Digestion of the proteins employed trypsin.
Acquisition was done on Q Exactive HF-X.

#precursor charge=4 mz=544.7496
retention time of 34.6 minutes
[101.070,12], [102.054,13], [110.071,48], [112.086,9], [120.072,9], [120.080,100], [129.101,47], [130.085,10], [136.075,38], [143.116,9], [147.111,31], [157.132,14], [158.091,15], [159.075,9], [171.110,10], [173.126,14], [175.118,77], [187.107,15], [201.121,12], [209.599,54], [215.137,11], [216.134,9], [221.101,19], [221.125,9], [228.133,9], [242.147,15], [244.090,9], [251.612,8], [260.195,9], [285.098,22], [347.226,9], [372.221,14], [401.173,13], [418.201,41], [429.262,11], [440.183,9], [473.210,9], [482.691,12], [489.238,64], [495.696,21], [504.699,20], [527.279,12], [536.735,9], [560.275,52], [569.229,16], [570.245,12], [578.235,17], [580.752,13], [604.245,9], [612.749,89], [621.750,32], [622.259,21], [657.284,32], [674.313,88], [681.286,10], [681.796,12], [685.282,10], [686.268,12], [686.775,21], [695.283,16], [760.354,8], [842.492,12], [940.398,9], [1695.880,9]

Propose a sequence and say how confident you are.
HM(ox)HGFGSHTFSFINAANER, probability 99%

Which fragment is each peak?
175.118 is y1; 418.201 is y3; 489.238 is y4; 560.275 is y5; 674.313 is y6; 285.098 is b2; 504.699 is b9^2; 578.235 is b10^2; 621.750 is b11^2; 695.283 is b12^2; 158.091 is y1-17; 401.173 is y3-17; 657.284 is y6-17; 221.101 is b2-64; 495.696 is b9-18^2; 569.229 is b10-18^2; 612.749 is b11-18^2; 686.268 is b12-18^2; 228.133 is int. IN; 244.090 is int. NE; 473.210 is int. SHTF; 102.054 is immonium E; 110.071 is immonium H; 112.086 is immonium R-17; 120.080 is immonium F

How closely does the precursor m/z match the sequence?
theoretical_mz=544.7499; error=-0.5 ppm.

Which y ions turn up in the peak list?
y1, y3, y4, y5 and y6.

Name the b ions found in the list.
b2, b9, b10, b11 and b12.

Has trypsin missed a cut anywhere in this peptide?
None.